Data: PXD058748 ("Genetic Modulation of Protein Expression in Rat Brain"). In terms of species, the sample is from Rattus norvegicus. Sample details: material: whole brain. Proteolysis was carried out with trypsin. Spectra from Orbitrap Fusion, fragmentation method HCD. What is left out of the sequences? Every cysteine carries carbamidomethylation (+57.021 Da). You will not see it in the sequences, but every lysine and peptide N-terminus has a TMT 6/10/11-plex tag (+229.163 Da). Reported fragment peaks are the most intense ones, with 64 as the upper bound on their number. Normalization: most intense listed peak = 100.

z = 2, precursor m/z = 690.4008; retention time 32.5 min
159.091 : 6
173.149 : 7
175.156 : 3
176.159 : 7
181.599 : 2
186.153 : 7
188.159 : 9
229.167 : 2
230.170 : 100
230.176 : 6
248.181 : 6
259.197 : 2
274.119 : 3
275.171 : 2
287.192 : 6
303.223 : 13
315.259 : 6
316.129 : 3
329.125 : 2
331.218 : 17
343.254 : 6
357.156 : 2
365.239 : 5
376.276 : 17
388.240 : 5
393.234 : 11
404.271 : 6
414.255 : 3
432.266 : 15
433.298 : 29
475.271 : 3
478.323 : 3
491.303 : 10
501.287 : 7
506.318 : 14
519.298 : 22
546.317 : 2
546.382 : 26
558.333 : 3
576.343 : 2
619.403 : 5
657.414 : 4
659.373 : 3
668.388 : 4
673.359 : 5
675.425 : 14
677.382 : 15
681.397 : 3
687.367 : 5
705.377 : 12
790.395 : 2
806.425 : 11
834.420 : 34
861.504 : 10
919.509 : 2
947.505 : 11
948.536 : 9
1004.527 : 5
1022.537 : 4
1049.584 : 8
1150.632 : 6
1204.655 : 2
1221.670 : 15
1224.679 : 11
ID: TTSWELGK, 99%
Molecular formula: C57[13C]8H104N12[15N]2O18
Monoisotopic mass: 1378.7862 Da
Mass error: +0.6 ppm
Intensity explained: 70%
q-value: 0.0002
Protein match: Alanyl-tRNA editing protein Aarsd1 (Aarsd1, Q5XI97)
Measured neutral mass: 1378.787 Da
Labelled peaks:
159.091 : 6 immonium W
173.149 : 7 ?
175.156 : 3 ?
176.159 : 7 ?
181.599 : 2 ?
186.153 : 7 ?
188.159 : 9 ?
229.167 : 2 ?
230.170 : 100 whole tag
230.176 : 6 ?
248.181 : 6 ?
259.197 : 2 ?
274.119 : 3 internal SW
275.171 : 2 ?
287.192 : 6 ?
303.223 : 13 a1
315.259 : 6 ?
316.129 : 3 internal WE
329.125 : 2 ?
331.218 : 17 b1
343.254 : 6 ?
357.156 : 2 ?
365.239 : 5 ?
376.276 : 17 y1
388.240 : 5 ?
393.234 : 11 ?
404.271 : 6 a2
414.255 : 3 b2-H2O
432.266 : 15 b2
433.298 : 29 y2
475.271 : 3 ?
478.323 : 3 ?
491.303 : 10 a3
501.287 : 7 b3-H2O
506.318 : 14 ?
519.298 : 22 b3
546.317 : 2 ?
546.382 : 26 y3
558.333 : 3 ?
576.343 : 2 ?
619.403 : 5 ?
657.414 : 4 y4-H2O
659.373 : 3 ?
668.388 : 4 ?
673.359 : 5 ?
675.425 : 14 y4
677.382 : 15 a4
681.397 : 3 p-H2O++
687.367 : 5 b4-H2O
705.377 : 12 b4
790.395 : 2 ?
806.425 : 11 a5
834.420 : 34 b5
861.504 : 10 y5
919.509 : 2 a6
947.505 : 11 b6
948.536 : 9 y6
1004.527 : 5 b7
1022.537 : 4 ?
1049.584 : 8 y7
1150.632 : 6 ?
1204.655 : 2 ?
1221.670 : 15 ?
1224.679 : 11 ?